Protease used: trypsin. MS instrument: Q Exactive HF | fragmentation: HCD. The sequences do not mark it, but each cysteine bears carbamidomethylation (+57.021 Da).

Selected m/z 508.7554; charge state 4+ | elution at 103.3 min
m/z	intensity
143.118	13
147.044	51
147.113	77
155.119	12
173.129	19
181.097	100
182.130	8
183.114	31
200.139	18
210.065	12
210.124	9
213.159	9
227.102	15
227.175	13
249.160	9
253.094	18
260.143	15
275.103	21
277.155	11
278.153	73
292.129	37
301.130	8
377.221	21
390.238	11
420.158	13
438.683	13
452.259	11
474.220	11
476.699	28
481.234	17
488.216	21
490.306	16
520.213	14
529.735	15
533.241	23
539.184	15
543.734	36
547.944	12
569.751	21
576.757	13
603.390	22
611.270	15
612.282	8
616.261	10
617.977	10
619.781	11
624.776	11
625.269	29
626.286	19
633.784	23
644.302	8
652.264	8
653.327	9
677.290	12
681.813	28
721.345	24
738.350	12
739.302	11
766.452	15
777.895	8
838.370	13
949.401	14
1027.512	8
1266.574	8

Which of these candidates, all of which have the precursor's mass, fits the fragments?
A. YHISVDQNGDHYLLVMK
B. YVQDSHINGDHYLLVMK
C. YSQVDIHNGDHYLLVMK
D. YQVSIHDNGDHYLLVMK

D

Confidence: 0.99
Peak annotations: 147.113 y1, 260.143 y2-18, 275.103 b2-17, 278.153 y2, 292.129 b2, 377.221 y3, 390.238 int(YLL), 452.259 y7^2+, 481.234 y12^3+, 490.306 y4, 547.944 y14^3+, 603.390 y5, 624.776 b11-18^2+, 625.269 b11-17^2+, 633.784 b11^2+, 644.302 y11-17^2+, 721.345 y12^2+, 766.452 y6, 777.895 y13^2+